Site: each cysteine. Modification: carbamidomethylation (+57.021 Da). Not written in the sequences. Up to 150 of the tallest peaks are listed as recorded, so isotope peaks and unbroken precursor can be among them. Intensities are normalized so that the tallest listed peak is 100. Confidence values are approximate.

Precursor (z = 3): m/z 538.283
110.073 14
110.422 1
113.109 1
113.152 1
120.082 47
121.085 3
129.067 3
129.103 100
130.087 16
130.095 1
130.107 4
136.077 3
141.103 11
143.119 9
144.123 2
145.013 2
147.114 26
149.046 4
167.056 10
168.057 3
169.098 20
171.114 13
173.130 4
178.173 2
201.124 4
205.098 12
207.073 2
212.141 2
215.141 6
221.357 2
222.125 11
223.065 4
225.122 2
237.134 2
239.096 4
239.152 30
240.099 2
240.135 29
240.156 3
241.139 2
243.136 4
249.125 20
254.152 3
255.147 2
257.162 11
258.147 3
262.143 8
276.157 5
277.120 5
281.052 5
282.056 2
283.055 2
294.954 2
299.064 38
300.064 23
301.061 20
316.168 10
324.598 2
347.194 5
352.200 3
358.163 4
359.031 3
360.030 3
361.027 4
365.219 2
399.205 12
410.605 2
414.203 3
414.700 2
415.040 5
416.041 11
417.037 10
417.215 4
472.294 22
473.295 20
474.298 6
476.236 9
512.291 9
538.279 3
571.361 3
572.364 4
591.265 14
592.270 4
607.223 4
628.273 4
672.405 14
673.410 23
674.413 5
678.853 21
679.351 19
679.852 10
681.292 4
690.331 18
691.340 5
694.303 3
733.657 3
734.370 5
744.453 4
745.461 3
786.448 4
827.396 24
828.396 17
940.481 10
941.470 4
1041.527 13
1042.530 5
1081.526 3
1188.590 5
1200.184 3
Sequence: KQPAFTIHVDEAEK (99%)
Theoretical neutral mass: 1611.8257 Da; Share of listed intensity explained: 53%; Cleavages seen: 11 of 13; From protein: Cyclin-A2 (CCNA2, P20248); Neutral mass: 1611.827 Da; Order not shown by the fragments: K1-Q2, P3-A4
Ion assignments:
H immonium: 110.073
F immonium: 120.082
F immonium isotope: 121.085
y1-H2O: 129.103
y1-NH3: 130.087
y1-H2O isotope: 130.107
y1: 147.114
b3-NH3 2+: 169.098
b2-H2O: 239.152
b2-NH3: 240.135
b2-H2O isotope: 240.156
b2-NH3 isotope: 241.139
b2: 257.162
y2-H2O: 258.147
y2: 276.157
internal-PAF: 316.168
y3: 347.194
internal-TIH: 352.200
y7 2+: 414.203
y7 2+ isotope: 414.700
internal-PAFT: 417.215
y4: 476.236
y5: 591.265
y5 isotope: 592.270
y12 2+: 678.853
y12 2+ isotope: 679.351
y12 2+ 2nd isotope: 679.852
y6: 690.331
y6 isotope: 691.340
y13-NH3 2+: 734.370
b7: 786.448
y7: 827.396
y7 isotope: 828.396
y8: 940.481
y9: 1041.527
y9 isotope: 1042.530
y10: 1188.590

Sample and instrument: The sample derives from Homo sapiens. Fragmentation technique: HCD.